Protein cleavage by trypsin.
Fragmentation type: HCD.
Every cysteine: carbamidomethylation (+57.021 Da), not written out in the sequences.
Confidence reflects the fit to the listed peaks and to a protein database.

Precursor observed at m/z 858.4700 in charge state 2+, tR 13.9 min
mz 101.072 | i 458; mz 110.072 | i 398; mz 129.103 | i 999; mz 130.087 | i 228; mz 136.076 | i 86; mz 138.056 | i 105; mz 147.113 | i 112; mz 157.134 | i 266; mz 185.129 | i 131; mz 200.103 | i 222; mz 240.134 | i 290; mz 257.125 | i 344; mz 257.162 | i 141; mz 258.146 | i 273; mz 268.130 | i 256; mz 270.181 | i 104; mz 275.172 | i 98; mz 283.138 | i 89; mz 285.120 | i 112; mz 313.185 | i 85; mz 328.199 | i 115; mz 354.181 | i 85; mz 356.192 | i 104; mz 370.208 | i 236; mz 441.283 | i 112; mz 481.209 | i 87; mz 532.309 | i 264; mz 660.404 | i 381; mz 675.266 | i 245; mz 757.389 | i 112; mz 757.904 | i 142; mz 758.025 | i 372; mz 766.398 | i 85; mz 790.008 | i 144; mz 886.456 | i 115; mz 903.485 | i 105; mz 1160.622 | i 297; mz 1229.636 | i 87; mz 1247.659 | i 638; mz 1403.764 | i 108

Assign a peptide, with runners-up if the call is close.
IAQGVSGSIQDKGSIQK
Match probability: 99%

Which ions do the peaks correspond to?
imm Q 101.072
y1-18 129.103
y1-17 130.087
y1 147.113
a2 157.134
b2 185.129
AQ internal 200.103
AQG internal 257.125
y2-18 257.162
y2-17 258.146
y2 275.172
b3 313.185
AQGV internal 356.192
b4 370.208
y5 532.309
y6 660.404
y15-18^2+ 757.389
y15-17^2+ 757.904
y15^2+ 766.398
y8-17 886.456
y8 903.485
y11 1160.622
y12-18 1229.636
y12 1247.659
y14 1403.764

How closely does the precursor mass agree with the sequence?
Calc. m/z 858.4680, error +2.4 ppm.